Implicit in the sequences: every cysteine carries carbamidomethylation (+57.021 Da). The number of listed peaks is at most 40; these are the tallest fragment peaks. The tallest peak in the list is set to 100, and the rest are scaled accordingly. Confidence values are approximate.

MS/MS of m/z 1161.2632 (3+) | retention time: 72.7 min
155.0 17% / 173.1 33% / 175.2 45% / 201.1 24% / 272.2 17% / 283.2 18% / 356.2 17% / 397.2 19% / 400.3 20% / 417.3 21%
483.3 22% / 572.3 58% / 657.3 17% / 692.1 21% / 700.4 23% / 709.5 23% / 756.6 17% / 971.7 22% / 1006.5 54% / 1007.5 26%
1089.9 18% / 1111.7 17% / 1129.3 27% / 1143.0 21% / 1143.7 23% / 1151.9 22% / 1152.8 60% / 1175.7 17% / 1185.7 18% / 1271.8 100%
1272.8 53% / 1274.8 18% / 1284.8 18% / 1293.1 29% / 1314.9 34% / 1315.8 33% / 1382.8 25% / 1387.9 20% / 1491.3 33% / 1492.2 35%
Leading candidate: TVAGATPGIEPVYNTVN(+0.98)GGVALQPSSGYAHPAVSAK
Probability: 0.50
Could also be: TVAGATPGIEPVYNTVNGGVALQPSSGYAHPAVSAK picked at isotope +1 (0.15); TVAGATPGIEPVYN(+0.98)TVNGGVALQPSSGYAHPAVSAK (0.10)
Fragment ions (best match):
173.1 → a2
201.1 → b2
272.2 → b3
400.3 → b5
483.3 → b6-H2O
572.3 → y6
700.4 → y14 2+
709.5 → y7
1006.5 → y21 2+
1271.8 → y13
1272.8 → y13 iso1
1293.1 → y26 2+
1382.8 → y14-NH3
1491.3 → y30 2+

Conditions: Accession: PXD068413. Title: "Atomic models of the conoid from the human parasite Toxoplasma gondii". The sample was sourced from Toxoplasma gondii. Isolated conoid preparation run on 12% Bis-Tris SDS-PAGE, lanes cut into three sections and pooled, in-gel trypsin digestion; 2 h gradient on C18 CSH nanocolumn, Orbitrap Eclipse OT-IT-HCD. The sample was digested using trypsin. Spectrometer: Orbitrap Eclipse. Low-resolution MS/MS; allow 0.5 m/z on fragment masses.